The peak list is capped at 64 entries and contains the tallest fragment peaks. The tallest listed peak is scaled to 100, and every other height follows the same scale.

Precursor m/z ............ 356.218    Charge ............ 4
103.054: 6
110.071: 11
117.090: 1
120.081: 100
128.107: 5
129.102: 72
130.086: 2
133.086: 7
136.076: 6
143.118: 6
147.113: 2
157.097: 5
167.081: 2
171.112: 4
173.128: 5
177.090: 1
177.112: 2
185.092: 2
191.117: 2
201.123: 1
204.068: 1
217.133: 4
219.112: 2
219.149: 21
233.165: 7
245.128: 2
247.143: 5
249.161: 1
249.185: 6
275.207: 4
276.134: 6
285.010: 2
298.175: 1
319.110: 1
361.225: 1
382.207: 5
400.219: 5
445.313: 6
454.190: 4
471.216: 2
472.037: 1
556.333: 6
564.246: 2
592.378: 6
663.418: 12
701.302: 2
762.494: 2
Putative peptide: KSPSIFVAFGLKK
Probability: 99%
Modified residues: none | Chemical formula: C69H112N16O16 | Theoretical neutral mass: 1420.8442 Da | Matched intensity: 77% | Cleavages seen: 8 of 12 | Source protein: Isoleucine--tRNA ligase (ileS, P56456) | Species: Helicobacter pylori
Fragment assignments: 147.113 y1 +K | 275.207 y2 +K | 445.313 y4 +GL | 592.378 y5 +F | 663.418 y6 +A | 762.494 y7 +V | 157.097 b3^2 +KSP | 400.219 b4 +S | 129.102 y1-H2O | 130.086 y1-NH3 | 382.207 b4-H2O | 143.118 internal VA-CO | 167.081 internal SP-H2O | 171.112 internal VA | 173.128 internal SI-CO | 185.092 internal SP | 191.117 internal AF-CO | 201.123 internal SI | 219.112 internal AF | 219.149 internal FV-CO | 247.143 internal FV | 276.134 internal AFG | 298.175 internal PSI | 120.081 imm F

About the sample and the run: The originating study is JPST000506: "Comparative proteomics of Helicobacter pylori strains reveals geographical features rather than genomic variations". Conditions of this sample: organism: Helicobacter pylori. Proteins were cut into peptides with trypsin.